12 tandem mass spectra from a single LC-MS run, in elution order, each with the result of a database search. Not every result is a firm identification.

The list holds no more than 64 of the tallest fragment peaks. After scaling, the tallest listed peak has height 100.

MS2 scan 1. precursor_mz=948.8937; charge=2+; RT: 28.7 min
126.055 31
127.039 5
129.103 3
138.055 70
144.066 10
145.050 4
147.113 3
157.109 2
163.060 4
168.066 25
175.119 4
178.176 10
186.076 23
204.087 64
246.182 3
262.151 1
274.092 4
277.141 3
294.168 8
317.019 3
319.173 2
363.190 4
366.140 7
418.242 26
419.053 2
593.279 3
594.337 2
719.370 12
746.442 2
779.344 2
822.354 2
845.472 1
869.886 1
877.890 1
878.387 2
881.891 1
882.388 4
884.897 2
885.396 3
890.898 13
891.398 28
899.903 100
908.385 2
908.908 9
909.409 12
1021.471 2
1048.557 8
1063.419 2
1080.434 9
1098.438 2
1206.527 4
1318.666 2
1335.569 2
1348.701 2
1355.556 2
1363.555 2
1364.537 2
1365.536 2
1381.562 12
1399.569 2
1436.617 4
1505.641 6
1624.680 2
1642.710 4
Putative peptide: RHS[Phospho]TEGEEGDVSDVGSR
How sure: 98%
Mods: phosphorylation on S3 | Order not shown by the fragments: R1-H2, G6-D10, V11-D13
Peak labels: 175.119 [y1+]; 262.151 [y2+]; 319.173 [y3+]; 418.242 [y4+]; 719.370 [y7+]; 1206.527 [y12+]; 1335.569 [y13+]; 1436.617 [y14+]; 294.168 [b2+]; 157.109 [y1-H2O+]; 1505.641 [y15-H3PO4+]; 1642.710 [y16-H3PO4+]; 277.141 [b2-NH3+]; 363.190 [b3-H3PO4+]; 593.279 [b5-H3PO4+]; 779.344 [b7-H3PO4+]; 908.385 [b8-H3PO4+]; 1080.434 [b10-H3PO4+]; 1381.562 [b13-H3PO4+]; 1624.680 [b16-H3PO4+]; 899.903 [p-H3PO4++]

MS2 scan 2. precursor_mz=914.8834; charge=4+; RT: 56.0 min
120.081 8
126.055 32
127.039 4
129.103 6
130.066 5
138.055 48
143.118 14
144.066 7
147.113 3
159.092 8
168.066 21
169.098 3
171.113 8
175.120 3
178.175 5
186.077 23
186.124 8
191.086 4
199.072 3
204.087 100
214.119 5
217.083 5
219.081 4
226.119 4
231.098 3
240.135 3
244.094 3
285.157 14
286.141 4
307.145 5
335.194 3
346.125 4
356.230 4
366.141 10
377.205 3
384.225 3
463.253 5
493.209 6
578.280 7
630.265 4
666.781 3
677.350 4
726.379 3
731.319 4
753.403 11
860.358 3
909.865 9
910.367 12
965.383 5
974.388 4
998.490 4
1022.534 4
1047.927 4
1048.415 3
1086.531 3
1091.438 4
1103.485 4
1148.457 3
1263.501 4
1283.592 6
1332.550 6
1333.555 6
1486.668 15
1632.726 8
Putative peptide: AVNVSEESEWTENSFQ[Deamidated]GGQEDGGDDKETHGEC[Carbamidomethyl]K
How sure: 65%
Runners-up: AVNVSEESEWTENSFQGGQ[Deamidated]EDGGDDKETHGEC[Carbamidomethyl]K (prob. 30%)
The site of the modification is ambiguous.
Source protein: Protein phosphatase 1E (Ppm1e, Q80TL0) | Residues: 491-523 | Taxon: Mus musculus
Peak labels for the leading candidate: 147.113 [y1+]; 307.145 [y2+]; 493.209 [y4+]; 630.265 [y5+]; 731.319 [y6+]; 860.358 [y7+]; 1103.485 [y9+]; 1332.550 [y12+]; 666.781 [y12++]; 909.865 [y17++]; 974.388 [y18++]; 1047.927 [y19++]; 1091.438 [y20++]; 1148.457 [y21++]; 1263.501 [y23++]; 171.113 [b2+]; 285.157 [b3+]; 384.225 [b4+]; 129.103 [y1-H2O+]; 965.383 [y18-H2O++]; 143.118 [a2+]; 356.230 [a4+]; 244.094 [Q[Deamidated]GG internal]; 346.125 [SEE internal]; 120.081 [Imm-F]; 159.092 [Imm-W]; 910.367 [y17++ iso1]; 1333.555 [y12+ iso1]

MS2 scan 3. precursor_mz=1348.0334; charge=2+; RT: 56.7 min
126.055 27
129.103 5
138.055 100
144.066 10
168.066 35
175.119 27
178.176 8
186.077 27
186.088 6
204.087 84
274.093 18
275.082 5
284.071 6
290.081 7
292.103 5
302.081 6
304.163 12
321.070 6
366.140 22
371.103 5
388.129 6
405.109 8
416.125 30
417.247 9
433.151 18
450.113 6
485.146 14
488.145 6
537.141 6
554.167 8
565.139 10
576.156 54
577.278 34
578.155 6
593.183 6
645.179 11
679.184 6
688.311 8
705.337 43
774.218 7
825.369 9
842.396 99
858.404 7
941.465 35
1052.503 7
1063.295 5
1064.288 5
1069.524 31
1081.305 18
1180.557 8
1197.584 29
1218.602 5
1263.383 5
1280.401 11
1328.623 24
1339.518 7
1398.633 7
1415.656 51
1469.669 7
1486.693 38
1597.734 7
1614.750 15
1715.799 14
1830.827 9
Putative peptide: C[Pyro-carbamidomethyl]SANC[Carbamidomethyl]C[Carbamidomethyl]EDTQASMQQVHQC[Carbamidomethyl]IER
How sure: 70%
Peak labels: 175.119 [y1+]; 304.163 [y2+]; 417.247 [y3+]; 577.278 [y4+]; 705.337 [y5+]; 842.396 [y6+]; 941.465 [y7+]; 1069.524 [y8+]; 1197.584 [y9+]; 1328.623 [y10+]; 1415.656 [y11+]; 1486.693 [y12+]; 1614.750 [y13+]; 1715.799 [y14+]; 858.404 [y14++]; 1830.827 [y15+]; 302.081 [b3+]; 416.125 [b4+]; 576.156 [b5+]; 1081.305 [b9+]; 1280.401 [b11+]; 688.311 [y5-NH3+]; 825.369 [y6-NH3+]; 1052.503 [y8-NH3+]; 1180.557 [y9-NH3+]; 1398.633 [y11-NH3+]; 1469.669 [y12-NH3+]; 1597.734 [y13-NH3+]; 284.071 [b3-H2O+]; 1063.295 [b9-H2O+]; 1263.383 [b11-NH3+]; 388.129 [a4+]; 1339.518 [p-NH3++]; 186.088 [AN internal]; 275.082 [NC[Carbamidomethyl] internal]; 290.081 [C[Carbamidomethyl]E internal]; 321.070 [C[Carbamidomethyl]C[Carbamidomethyl] internal]; 405.109 [C[Carbamidomethyl]ED internal]; 433.151 [SANC[Carbamidomethyl] internal]; 450.113 [C[Carbamidomethyl]C[Carbamidomethyl]E internal]; 565.139 [C[Carbamidomethyl]C[Carbamidomethyl]ED internal]; 1064.288 [b9-H2O+ iso1]

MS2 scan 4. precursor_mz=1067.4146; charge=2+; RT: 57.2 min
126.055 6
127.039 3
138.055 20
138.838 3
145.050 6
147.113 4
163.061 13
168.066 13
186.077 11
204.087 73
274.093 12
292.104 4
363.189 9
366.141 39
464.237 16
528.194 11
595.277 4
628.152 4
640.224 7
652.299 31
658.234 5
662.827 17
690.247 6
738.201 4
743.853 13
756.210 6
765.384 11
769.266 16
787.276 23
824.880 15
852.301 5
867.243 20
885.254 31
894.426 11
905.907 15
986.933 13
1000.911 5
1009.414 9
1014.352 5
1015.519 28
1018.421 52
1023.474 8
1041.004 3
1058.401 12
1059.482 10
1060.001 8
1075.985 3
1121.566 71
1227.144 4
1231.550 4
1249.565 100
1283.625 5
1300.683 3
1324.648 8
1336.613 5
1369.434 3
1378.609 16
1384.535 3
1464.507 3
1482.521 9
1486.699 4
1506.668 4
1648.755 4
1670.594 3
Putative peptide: ESES[Phospho]DQEPEEEIGMTSEK
How sure: 65%
Runners-up: ES[Phospho]ESDQEPEEEIGMTSEK (prob. 30%)
The site of the modification is ambiguous.
Source protein: Ankyrin-2 (Ank2, Q8C8R3) | Residues: 1425-1442 | Taxon: Mus musculus
Peak labels for the leading candidate: 147.113 [y1+]; 363.189 [y3+]; 464.237 [y4+]; 595.277 [y5+]; 652.299 [y6+]; 765.384 [y7+]; 894.426 [y8+]; 1023.474 [y9+]; 1249.565 [y11+]; 1378.609 [y12+]; 1506.668 [y13+]; 628.152 [b5+]; 756.210 [b6+]; 885.254 [b7+]; 1369.434 [b11+]; 1482.521 [b12+]; 1670.594 [b14+]; 1231.550 [y11-H2O+]; 658.234 [b6-H3PO4+]; 738.201 [b6-H2O+]; 787.276 [b7-H3PO4+]; 867.243 [b7-H2O+]; 1384.535 [b12-H3PO4+]; 1464.507 [b12-H2O+]; 1018.421 [p-H3PO4++]; 1058.401 [p-H2O++]

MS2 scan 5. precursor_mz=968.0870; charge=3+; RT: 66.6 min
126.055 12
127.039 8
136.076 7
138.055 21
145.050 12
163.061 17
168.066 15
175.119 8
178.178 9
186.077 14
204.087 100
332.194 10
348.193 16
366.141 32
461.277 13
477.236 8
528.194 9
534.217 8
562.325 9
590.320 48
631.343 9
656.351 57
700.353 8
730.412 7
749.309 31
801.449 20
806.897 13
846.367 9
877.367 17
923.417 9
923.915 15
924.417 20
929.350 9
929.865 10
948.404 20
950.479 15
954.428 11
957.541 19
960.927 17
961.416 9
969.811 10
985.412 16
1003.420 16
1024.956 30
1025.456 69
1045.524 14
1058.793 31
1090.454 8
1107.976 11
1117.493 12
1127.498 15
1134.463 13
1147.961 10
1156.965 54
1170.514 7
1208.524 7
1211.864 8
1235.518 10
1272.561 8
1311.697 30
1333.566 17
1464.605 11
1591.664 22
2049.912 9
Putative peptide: ALYLEPSDGVS[Phospho]PTQETGEAQSQDDER
How sure: 60%
Runners-up: ALYLEPSDGVSPT[Phospho]QETGEAQSQDDER (prob. 15%)
The site of the modification is ambiguous.
Peak labels for the leading candidate: 175.119 [y1+]; 534.217 [y4+]; 749.309 [y6+]; 877.367 [y7+]; 948.404 [y8+]; 1134.463 [y10+]; 1235.518 [y11+]; 1156.965 [y21++]; 348.193 [b3+]; 461.277 [b4+]; 590.320 [b5+]; 1045.524 [b10+]; 1107.976 [y21-H3PO4++]; 1147.961 [y21-H2O++]; 562.325 [a5+]; 136.076 [Imm-Y]

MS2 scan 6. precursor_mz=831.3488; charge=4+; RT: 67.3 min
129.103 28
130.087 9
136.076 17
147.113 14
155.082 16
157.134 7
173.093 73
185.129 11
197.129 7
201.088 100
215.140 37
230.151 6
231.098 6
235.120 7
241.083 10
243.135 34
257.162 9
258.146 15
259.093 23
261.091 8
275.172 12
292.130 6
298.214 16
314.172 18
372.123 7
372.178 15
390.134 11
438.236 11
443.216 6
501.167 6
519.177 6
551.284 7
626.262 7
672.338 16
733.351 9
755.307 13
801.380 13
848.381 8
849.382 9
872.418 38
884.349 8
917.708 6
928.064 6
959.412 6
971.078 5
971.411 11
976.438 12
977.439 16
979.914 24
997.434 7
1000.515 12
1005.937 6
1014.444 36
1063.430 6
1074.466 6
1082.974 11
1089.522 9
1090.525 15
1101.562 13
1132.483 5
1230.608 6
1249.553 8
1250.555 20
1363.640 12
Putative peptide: AELEEMEEVHPS[Phospho]DEEEEETKAESFYQK
How sure: 85%
Mods: phosphorylation on S12 | Source protein: Microtubule-associated protein 1A (Map1a, Q9QYR6) | Residues: 656-682 | Taxon: Mus musculus | Order not shown by the fragments: A1-E2, M6-H10, P11-E17, S23-F24
Peak labels: 147.113 [y1+]; 275.172 [y2+]; 438.236 [y3+]; 672.338 [y5+]; 801.380 [y6+]; 872.418 [y7+]; 1000.515 [y8+]; 1101.562 [y9+]; 551.284 [y9++]; 1230.608 [y10+]; 1063.430 [y17++]; 917.708 [y22+++]; 201.088 [b2+]; 314.172 [b3+]; 443.216 [b4+]; 884.349 [b22+++]; 129.103 [y1-H2O+]; 130.087 [y1-NH3+]; 257.162 [y2-H2O+]; 258.146 [y2-NH3+]; 1014.444 [y17-H3PO4++]; 1082.974 [y18-H3PO4++]; 173.093 [a2+]; 215.140 [EL-CO internal]; 230.151 [TK internal]; 231.098 [ET internal]; 235.120 [HP internal]; 241.083 [EE-H2O internal]; 243.135 [EL internal]; 259.093 [EE internal]; 261.091 [EM internal]; 292.130 [YQ internal]; 372.123 [EEM-H2O internal]; 372.178 [ELE internal]; 390.134 [EEM internal]; 519.177 [EEME internal]; 136.076 [Imm-Y]

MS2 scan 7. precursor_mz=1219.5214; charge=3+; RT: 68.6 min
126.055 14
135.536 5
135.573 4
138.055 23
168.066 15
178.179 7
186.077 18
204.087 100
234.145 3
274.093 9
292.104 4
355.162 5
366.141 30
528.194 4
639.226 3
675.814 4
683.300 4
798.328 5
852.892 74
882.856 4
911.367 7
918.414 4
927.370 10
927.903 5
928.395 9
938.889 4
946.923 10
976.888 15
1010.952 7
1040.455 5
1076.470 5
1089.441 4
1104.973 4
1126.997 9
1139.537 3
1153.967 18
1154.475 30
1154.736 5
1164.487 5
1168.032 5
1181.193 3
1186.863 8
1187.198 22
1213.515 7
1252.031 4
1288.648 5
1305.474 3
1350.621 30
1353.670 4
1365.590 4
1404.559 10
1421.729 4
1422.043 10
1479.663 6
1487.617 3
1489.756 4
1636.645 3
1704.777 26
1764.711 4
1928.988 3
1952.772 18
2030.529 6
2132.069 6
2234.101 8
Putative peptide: Y[Phospho]VSSDGTEKEEVTMQGMPQEPVNIEDGDNYSK
How sure: 85%
Mods: phosphorylation on Y1 | Source protein: Ankyrin-2 (Ank2, Q8C8R3) | Residues: 3848-3879 | Taxon: Mus musculus | Order not shown by the fragments: Y1-V12, P18-Q19, P21-V22, G27-Y30, S31-K32
Peak labels: 234.145 [y2+]; 683.300 [y6+]; 798.328 [y7+]; 927.370 [y8+]; 1040.455 [y9+]; 1350.621 [y12+]; 675.814 [y12++]; 1479.663 [y13+]; 1704.777 [y15+]; 852.892 [y15++]; 918.414 [y16++]; 946.923 [y17++]; 1010.952 [y18++]; 1076.470 [y19++]; 1126.997 [y20++]; 1404.559 [b12+]; 1636.645 [b14+]; 1764.711 [b15+]; 882.856 [b15++]; 911.367 [b16++]; 1952.772 [b17+]; 976.888 [b17++]; 1089.441 [b19++]; 1153.967 [b20++]; 1252.031 [b22++]; 1365.590 [b24++]; 1487.617 [b26++]; 1186.863 [p-H3PO4+++]; 1213.515 [p-H2O+++]; 355.162 [PQE internal]; 1154.475 [b20++ iso1]; 1187.198 [p-H3PO4+++ iso1]

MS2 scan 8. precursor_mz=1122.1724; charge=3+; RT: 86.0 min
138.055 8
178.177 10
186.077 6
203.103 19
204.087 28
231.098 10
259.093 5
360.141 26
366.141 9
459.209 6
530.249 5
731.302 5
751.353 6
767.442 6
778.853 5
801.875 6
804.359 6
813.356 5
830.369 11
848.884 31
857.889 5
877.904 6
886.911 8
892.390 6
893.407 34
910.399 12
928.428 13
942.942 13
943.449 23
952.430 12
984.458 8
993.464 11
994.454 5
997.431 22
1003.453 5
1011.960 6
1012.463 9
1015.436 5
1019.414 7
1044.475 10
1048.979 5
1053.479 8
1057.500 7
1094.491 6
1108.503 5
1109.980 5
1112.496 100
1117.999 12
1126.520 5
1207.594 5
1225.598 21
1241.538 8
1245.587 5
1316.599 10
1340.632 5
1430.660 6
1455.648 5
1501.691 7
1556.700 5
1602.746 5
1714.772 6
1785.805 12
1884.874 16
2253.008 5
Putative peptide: PAGGDFGEVLNSTANATSTMTTEPPPEQMTESP
How sure: 90%
Mods: none | Source protein: Tumor protein D52 (Tpd52, Q62393) | Residues: 192-224 | Taxon: Mus musculus | Order not shown by the fragments: P1-E8, S12-T13, A14-N15, S18-T22, P25-E31, S32-P33
Peak labels: 203.103 [y2+]; 1015.436 [y9+]; 1112.496 [y10+]; 1241.538 [y11+]; 731.302 [b8+]; 830.369 [b9+]; 943.449 [b10+]; 1057.500 [b11+]; 1245.587 [b13+]; 1430.660 [b15+]; 1501.691 [b16+]; 1602.746 [b17+]; 2253.008 [b23+]; 997.431 [y9-H2O+]; 1094.491 [y10-H2O+]; 1126.520 [b12-H2O+]

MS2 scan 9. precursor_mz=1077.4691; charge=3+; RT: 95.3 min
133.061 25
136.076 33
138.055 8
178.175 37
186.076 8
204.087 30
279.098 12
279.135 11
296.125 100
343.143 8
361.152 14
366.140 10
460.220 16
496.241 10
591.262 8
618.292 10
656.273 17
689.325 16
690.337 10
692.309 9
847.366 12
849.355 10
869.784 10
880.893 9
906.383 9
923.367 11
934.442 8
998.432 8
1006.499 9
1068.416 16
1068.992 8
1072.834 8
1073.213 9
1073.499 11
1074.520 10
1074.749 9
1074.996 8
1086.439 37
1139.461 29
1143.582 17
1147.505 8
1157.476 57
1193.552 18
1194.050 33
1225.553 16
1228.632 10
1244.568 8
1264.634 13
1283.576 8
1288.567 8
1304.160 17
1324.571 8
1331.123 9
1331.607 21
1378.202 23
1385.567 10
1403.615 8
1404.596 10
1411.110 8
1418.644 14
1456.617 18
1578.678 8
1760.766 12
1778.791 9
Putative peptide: SSWVMTC[Carbamidomethyl]AYAPSGNYVAC[Carbamidomethyl]GGLDNIC[Carbamidomethyl]SIYN
How sure: 99%
Mods: carbamidomethylation on C7, carbamidomethylation on C18 and carbamidomethylation on C25 | Specificity: one end was not made by the enzyme | Order not shown by the fragments: S1-W3, C7-Y9, P11-V16, A17-C18, G19-L21, D22-I24, S26-I27
Peak labels: 133.061 [y1+]; 296.125 [y2+]; 496.241 [y4+]; 656.273 [y5+]; 998.432 [y8+]; 1225.553 [y11+]; 1456.617 [y13+]; 361.152 [b3+]; 460.220 [b4+]; 591.262 [b5+]; 692.309 [b6+]; 1086.439 [b9+]; 1157.476 [b10+]; 279.098 [y2-NH3+]; 343.143 [b3-H2O+]; 1139.461 [b10-H2O+]; 618.292 [PSGNYV internal]; 136.076 [Imm-Y]

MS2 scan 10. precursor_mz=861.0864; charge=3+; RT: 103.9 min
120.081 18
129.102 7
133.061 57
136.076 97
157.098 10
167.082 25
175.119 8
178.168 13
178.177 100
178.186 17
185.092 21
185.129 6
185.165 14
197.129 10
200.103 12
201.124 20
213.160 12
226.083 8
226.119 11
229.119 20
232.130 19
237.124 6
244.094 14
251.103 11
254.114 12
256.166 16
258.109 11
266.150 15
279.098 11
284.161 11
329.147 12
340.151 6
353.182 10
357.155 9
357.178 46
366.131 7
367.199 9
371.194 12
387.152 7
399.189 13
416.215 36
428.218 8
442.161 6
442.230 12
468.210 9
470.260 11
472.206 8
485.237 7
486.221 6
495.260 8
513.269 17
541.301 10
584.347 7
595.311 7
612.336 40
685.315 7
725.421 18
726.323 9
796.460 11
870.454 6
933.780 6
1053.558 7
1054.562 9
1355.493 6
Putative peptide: VEQIAAIAQELNELDYYDSPSVN
How sure: 99%
Mods: none | Specificity: one end was not made by the enzyme | Order not shown by the fragments: V1-E2, Q9-E10, L11-S19, P20-S21
Peak labels: 133.061 [y1+]; 232.130 [y2+]; 416.215 [y4+]; 229.119 [b2+]; 357.178 [b3+]; 470.260 [b4+]; 541.301 [b5+]; 612.336 [b6+]; 725.421 [b7+]; 796.460 [b8+]; 1053.558 [b10+]; 399.189 [y4-NH3+]; 485.237 [y5-H2O+]; 486.221 [y5-NH3+]; 340.151 [b3-NH3+]; 595.311 [b6-NH3+]; 201.124 [a2+]; 157.098 [SP-CO internal]; 167.082 [SP-H2O internal]; 185.092 [SP internal]; 185.129 [IA internal]; 200.103 [AQ internal]; 226.083 [NE-H2O internal]; 244.094 [NE internal]; 251.103 [DY-CO internal]; 256.166 [IAA internal]; 258.109 [EQ internal]; 266.150 [PSV-H2O internal]; 279.098 [DY internal]; 284.161 [PSV internal]; 329.147 [AQE internal]; 353.182 [EQI-H2O internal]; 366.131 [YDS internal]; 371.194 [EQI internal]; 387.152 [DSPS internal]; 442.161 [DYY internal]; 442.230 [EQIA internal]; 472.206 [NELD internal]; 136.076 [Imm-Y]; 1054.562 [b10+ iso1]

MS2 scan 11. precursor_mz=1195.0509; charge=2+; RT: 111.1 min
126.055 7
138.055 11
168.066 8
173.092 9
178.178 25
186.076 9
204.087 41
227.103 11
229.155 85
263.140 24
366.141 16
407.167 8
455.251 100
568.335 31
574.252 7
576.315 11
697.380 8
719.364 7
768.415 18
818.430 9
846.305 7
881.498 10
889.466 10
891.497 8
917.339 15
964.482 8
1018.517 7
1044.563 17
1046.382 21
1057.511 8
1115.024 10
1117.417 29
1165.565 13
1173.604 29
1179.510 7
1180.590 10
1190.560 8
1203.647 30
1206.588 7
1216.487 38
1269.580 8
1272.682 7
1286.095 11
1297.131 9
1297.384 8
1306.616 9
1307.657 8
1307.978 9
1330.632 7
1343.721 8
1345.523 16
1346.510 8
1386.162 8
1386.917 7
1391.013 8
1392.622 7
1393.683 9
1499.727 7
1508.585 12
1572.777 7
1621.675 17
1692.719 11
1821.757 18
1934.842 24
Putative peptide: EAEEEEEAEAVEYLAELPEPL
How sure: 95%
Mods: none | Source protein: F-box only protein 2 (Fbxo2, Q80UW2) | Residues: 38-58 | Taxon: Mus musculus | Specificity: one end was not made by the enzyme | Order not shown by the fragments: E1-E7, P18-E19, P20-L21
Peak labels: 229.155 [y2+]; 455.251 [y4+]; 568.335 [y5+]; 697.380 [y6+]; 768.415 [y7+]; 881.498 [y8+]; 1044.563 [y9+]; 1173.604 [y10+]; 1272.682 [y11+]; 1343.721 [y12+]; 846.305 [b7+]; 917.339 [b8+]; 1046.382 [b9+]; 1117.417 [b10+]; 1216.487 [b11+]; 1345.523 [b12+]; 1508.585 [b13+]; 1621.675 [b14+]; 1692.719 [b15+]; 1821.757 [b16+]; 1934.842 [b17+]; 173.092 [a2+]; 227.103 [PE internal]

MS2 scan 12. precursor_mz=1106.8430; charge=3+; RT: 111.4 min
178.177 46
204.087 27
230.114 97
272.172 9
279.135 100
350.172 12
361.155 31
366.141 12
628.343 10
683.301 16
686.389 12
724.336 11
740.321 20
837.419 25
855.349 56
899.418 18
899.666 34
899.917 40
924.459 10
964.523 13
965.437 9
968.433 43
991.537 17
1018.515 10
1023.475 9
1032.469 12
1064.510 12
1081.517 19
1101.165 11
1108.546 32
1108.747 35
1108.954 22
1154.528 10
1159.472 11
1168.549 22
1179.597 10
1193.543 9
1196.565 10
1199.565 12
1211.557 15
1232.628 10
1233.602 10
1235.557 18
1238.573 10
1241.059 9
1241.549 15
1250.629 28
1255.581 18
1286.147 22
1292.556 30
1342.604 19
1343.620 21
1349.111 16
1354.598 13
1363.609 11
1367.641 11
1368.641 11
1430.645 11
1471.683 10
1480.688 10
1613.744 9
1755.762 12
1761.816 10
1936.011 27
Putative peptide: LAYSSAMLSSAESSLDFSQSSSLLN[Deamidated]GGSGGDYK via the M+1 peak
How sure: 60%
Runners-up: LAYSSAMLSSAESSLDFSQ[Deamidated]SSSLLN[Deamidated]GGSGGDYK (prob. 25%)
Either deamidation, or the instrument picked a heavier isotope.
Source protein: Neurofilament medium polypeptide (Nefm, P08553) | Residues: 61-93 | Taxon: Mus musculus
Peak labels for the leading candidate: 683.301 [y7+]; 740.321 [y8+]; 855.349 [y9+]; 968.433 [y10+]; 1081.517 [y11+]; 1168.549 [y12+]; 1255.581 [y13+]; 1342.604 [y14+]; 1241.059 [y25++]; 724.336 [b7+]; 837.419 [b8+]; 924.459 [b9+]; 1211.557 [b12+]; 1613.744 [b16+]; 1354.598 [y27-NH3++]; 1064.510 [b11-H2O+]; 1193.543 [b12-H2O+]; 1480.688 [b15-H2O+]

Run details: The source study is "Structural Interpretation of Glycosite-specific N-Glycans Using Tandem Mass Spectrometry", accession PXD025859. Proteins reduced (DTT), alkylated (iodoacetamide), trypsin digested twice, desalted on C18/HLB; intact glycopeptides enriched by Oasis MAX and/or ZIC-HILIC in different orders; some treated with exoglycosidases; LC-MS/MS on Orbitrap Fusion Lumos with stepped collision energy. Sample details: organism: Mus musculus; material: brain; treatment: untreated; extract: MAX glycopeptide enrichment. Protein digestion was performed with trypsin. Spectra from Orbitrap Fusion Lumos, fragmentation method HCD.